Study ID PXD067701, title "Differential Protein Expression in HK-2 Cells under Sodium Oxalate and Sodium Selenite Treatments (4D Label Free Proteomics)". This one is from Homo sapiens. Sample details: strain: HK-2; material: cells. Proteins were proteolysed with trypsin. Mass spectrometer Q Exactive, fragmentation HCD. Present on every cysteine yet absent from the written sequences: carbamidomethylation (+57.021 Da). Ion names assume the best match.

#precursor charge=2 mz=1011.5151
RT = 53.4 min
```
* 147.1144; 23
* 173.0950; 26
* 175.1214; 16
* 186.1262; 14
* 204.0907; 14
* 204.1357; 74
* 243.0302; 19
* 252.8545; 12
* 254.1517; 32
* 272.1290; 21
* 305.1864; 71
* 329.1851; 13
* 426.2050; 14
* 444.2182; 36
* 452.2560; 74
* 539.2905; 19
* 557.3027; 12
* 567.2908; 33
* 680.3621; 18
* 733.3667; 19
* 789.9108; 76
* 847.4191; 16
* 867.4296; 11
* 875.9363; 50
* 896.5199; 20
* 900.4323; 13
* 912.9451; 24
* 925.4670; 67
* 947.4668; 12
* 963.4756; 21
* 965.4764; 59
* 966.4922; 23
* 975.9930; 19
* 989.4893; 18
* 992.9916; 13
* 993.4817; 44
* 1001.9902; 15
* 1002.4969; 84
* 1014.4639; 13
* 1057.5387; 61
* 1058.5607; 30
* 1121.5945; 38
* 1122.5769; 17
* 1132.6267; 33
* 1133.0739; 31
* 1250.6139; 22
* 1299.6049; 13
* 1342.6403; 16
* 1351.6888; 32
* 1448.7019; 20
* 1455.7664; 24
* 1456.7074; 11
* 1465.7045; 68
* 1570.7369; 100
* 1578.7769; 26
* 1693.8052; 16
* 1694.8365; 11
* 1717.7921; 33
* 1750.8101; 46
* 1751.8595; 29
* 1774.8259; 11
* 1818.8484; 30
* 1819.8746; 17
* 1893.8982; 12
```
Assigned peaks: 147.1144 (y1), 204.1357 (y2), 305.1864 (y3), 452.2560 (y4), 567.2908 (y5), 680.3621 (y6), 965.4764 (y9), 1121.5945 (y10), 1250.6139 (y11), 1351.6888 (y12), 1465.7045 (y13), 733.3667 (y13++), 1578.7769 (y14), 789.9108 (y14++), 1693.8052 (y15), 847.4191 (y15++), 1750.8101 (y16), 875.9363 (y16++), 925.4670 (y17++), 975.9930 (y18++), 173.0950 (b2), 329.1851 (b4), 444.2182 (b5), 557.3027 (b6), 1057.5387 (b10), 1342.6403 (b13), 1455.7664 (b14), 1570.7369 (b15), 1717.7921 (b16), 1818.8484 (b17), 186.1262 (y2-H2O), 947.4668 (y9-H2O), 1448.7019 (y13-NH3), 867.4296 (y16-NH3++), 254.1517 (b3-H2O), 426.2050 (b5-H2O), 539.2905 (b6-H2O), 1002.4969 (prec-H2O++)
Call: ATVGDINTERPGMLDFTGK
Chance of being right: 99%
Other possibilities: none
Chemical formula: C86H140N24O30S; Matched intensity: 74%; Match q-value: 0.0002; Precursor neutral mass: 2021.016 Da